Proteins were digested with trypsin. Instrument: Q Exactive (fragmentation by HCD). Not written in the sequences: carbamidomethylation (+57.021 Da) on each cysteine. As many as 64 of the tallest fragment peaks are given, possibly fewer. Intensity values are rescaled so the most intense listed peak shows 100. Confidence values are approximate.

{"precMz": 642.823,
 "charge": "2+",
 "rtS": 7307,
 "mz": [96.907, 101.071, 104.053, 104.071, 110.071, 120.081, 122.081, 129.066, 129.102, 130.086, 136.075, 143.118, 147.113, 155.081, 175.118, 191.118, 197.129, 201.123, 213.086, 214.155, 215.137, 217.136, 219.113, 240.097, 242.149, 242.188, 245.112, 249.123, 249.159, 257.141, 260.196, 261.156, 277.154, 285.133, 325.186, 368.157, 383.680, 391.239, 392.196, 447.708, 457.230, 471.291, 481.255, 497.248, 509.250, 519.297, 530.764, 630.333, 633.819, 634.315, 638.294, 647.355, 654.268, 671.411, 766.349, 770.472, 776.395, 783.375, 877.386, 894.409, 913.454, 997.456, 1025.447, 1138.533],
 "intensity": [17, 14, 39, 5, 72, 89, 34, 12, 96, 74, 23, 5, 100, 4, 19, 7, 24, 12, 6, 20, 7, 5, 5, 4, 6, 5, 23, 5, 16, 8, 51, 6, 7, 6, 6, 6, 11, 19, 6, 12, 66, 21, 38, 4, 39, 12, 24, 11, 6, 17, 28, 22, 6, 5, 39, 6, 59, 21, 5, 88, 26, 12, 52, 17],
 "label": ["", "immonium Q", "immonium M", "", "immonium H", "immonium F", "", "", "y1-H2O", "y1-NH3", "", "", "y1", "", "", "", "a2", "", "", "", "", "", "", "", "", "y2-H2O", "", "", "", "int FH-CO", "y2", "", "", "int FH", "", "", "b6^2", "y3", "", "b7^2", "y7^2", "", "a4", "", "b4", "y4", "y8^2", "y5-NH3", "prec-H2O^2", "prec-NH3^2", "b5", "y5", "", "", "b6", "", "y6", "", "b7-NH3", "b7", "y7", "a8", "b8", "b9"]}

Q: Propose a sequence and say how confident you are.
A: (-17.03)-QIFHEQQMLK
Match probability: 99%

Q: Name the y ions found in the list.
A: y1, y2, y3, y4, y5, y6, y7 and y8.

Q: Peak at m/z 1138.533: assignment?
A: The peak at m/z 1138.533 belongs to b9, i.e. the first 9 residues (QIFHEQQML), charge 1+.